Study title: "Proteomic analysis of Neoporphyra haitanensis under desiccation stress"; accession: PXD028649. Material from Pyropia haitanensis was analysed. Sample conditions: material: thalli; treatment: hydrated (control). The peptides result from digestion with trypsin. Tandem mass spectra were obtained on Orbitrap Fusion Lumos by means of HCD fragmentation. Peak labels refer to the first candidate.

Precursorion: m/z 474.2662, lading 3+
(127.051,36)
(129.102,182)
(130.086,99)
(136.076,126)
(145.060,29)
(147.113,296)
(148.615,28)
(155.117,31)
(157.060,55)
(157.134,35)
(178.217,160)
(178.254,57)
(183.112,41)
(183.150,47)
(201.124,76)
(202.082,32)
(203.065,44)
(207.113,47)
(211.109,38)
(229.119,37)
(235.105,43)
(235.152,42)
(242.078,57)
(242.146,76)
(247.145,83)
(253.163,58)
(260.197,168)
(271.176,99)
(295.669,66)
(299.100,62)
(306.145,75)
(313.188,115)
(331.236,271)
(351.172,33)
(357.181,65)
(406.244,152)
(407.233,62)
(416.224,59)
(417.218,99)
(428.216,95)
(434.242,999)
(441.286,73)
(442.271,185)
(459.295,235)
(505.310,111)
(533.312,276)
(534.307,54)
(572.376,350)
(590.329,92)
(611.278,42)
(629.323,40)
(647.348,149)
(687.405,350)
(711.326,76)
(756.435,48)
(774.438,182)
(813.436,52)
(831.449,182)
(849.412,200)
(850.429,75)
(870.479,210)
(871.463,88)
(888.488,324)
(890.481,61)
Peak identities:
m/z 147.113: y1
m/z 260.197: y2
m/z 331.236: y3
m/z 459.295: y4
m/z 572.376: y5
m/z 687.405: y6
m/z 774.438: y7
m/z 831.449: y8
m/z 416.224: y8++
m/z 888.488: y9
m/z 271.176: b3
m/z 434.242: b4
m/z 533.312: b5
m/z 590.329: b6
m/z 295.669: b6++
m/z 647.348: b7
m/z 849.412: b9
m/z 129.102: y1-H2O
m/z 130.086: y1-NH3
m/z 441.286: y4-H2O
m/z 442.271: y4-NH3
m/z 756.435: y7-H2O
m/z 813.436: y8-H2O
m/z 407.233: y8-H2O++
m/z 870.479: y9-H2O
m/z 871.463: y9-NH3
m/z 183.112: b2-NH3
m/z 253.163: b3-H2O
m/z 417.218: b4-NH3
m/z 629.323: b13-NH3++
m/z 406.244: a4
m/z 127.051: internal GS-H2O
m/z 145.060: internal GS
m/z 201.124: internal DL-CO
m/z 202.082: internal GGS
m/z 203.065: internal SD
m/z 229.119: internal DL
m/z 306.145: internal AAY
m/z 313.188: internal LQA
m/z 428.216: internal DLQA
m/z 136.076: Imm-Y
Best candidate: KAAYVGGSDLQALK
P(correct): 0.99
Modifications: none; Formula: C63H105N17O20; Monoisotopic mass: 1419.7722 Da; Matched intensity: 82%; Bond coverage: 11 of 13; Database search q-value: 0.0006; Observed mass: 1419.777 Da